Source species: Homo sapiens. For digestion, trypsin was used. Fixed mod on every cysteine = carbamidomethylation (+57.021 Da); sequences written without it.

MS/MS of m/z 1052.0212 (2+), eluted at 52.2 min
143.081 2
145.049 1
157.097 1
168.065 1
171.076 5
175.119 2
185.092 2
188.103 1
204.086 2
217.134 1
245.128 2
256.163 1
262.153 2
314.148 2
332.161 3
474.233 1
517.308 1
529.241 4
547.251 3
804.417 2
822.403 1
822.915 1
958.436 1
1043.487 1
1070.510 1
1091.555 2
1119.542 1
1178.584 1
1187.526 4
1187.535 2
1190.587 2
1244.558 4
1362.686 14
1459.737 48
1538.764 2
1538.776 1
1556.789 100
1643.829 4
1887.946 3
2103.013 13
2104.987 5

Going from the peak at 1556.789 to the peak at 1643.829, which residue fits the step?
A gap of 87.040 fits serine (S), residue mass 87.032.

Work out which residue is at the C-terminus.
Arginine (R)

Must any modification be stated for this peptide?
No.

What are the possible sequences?
AGSPFSPPPSSSSLTGEAAISR (confidence 99%)

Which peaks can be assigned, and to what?
int(AA) 143.081, int(SP-CO) 157.097, y1+ 175.119, int(SP) 185.092, a3+ 188.103, y2-NH3+ 245.128, int(AAI) 256.163, y2+ 262.153, int(SPF-H2O) 314.148, int(SPF) 332.161, y5+ 517.308, b6-H2O+ 529.241, b6+ 547.251, y8+ 804.417, y11+ 1091.555, y14+ 1362.686, y15+ 1459.737, y16-H2O+ 1538.776, y16+ 1556.789, y17+ 1643.829, y19+ 1887.946